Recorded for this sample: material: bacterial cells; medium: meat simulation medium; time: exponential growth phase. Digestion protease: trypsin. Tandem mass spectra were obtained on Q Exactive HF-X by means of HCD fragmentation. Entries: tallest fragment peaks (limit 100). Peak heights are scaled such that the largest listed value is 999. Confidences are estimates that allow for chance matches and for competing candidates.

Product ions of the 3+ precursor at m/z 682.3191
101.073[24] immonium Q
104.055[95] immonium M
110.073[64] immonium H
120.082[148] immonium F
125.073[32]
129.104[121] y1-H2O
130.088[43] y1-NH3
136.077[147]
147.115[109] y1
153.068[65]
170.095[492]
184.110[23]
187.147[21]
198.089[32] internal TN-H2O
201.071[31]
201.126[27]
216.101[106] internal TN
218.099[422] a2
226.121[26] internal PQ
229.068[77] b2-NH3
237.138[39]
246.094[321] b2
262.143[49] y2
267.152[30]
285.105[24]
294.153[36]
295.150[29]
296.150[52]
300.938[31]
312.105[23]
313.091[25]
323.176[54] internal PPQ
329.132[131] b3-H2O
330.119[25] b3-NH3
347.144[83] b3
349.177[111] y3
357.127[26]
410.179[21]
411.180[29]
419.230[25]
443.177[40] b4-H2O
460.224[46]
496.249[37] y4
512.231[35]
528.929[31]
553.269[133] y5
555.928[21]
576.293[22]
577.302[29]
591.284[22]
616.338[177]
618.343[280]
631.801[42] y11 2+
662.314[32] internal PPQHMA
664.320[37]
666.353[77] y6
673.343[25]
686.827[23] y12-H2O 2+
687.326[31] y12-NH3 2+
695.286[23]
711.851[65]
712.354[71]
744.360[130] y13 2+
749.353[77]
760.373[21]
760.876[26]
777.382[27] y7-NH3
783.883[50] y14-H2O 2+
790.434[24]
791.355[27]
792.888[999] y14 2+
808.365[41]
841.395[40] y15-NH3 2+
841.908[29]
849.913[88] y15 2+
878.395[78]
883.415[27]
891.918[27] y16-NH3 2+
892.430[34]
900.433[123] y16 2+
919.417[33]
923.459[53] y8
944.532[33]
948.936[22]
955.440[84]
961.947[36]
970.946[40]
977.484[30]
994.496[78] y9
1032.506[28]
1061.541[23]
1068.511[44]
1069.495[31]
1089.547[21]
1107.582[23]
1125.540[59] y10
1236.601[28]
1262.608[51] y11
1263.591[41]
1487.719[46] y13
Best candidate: NMTNPPQHMAEQLGFSDK - near certain, 99%
Mods: none; Monoisotopic mass: 2043.9142 Da; Mass error: +10.4 ppm; Bond coverage: 14 of 17; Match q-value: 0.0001; Precursor neutral mass: 2043.935 Da
Probable co-eluting peptide: NAEHNELFLVEGDSAGGSAK (3+, m/z 682.33): y5 419.230, y7 577.302, b6 695.286, y9 749.353, b7 808.365, y10 878.395, b8 955.440